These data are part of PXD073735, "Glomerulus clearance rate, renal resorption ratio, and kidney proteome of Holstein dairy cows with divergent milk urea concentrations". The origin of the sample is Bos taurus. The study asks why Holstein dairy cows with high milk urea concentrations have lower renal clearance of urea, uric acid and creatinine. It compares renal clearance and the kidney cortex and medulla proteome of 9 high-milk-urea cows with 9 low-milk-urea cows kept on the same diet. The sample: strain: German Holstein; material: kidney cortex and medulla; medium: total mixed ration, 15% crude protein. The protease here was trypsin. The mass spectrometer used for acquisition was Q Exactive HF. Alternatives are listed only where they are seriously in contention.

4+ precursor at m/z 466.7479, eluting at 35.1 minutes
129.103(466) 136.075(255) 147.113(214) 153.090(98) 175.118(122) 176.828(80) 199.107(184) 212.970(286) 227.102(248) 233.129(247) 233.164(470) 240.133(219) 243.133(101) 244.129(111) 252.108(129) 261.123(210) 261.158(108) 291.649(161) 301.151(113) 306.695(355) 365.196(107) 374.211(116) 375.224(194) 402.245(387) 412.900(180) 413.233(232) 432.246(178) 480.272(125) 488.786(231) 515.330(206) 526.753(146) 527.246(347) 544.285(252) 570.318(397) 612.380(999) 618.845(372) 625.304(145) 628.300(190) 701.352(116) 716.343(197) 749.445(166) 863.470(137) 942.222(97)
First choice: KDPEGTPYINHPIGVAR
Reliability: 99%
Modifications: none | Precursor mass error: -0.8 ppm | Bonds covered: 11 of 16
Peak annotations:
* 612.380 = y6
* 570.318 = y10++
* 402.245 = y4
* 618.845 = y11++
* 306.695 = y6++
* 527.246 = b5
* 136.075 = imm(Y)
* 227.102 = b2-NH3
* 233.129 = internal PY-CO
* 413.233 = y11+++ isotope
* 488.786 = y9++
* 261.123 = internal PY
* 515.330 = y5
* 375.224 = y7++
* 628.300 = b6
* 199.107 = internal TP
* 412.900 = y11+++
* 432.246 = y8++
* 749.445 = y7
* 252.108 = internal NH
* 480.272 = y9-NH3++
* 175.118 = y1
* 244.129 = b2
* 365.196 = internal INH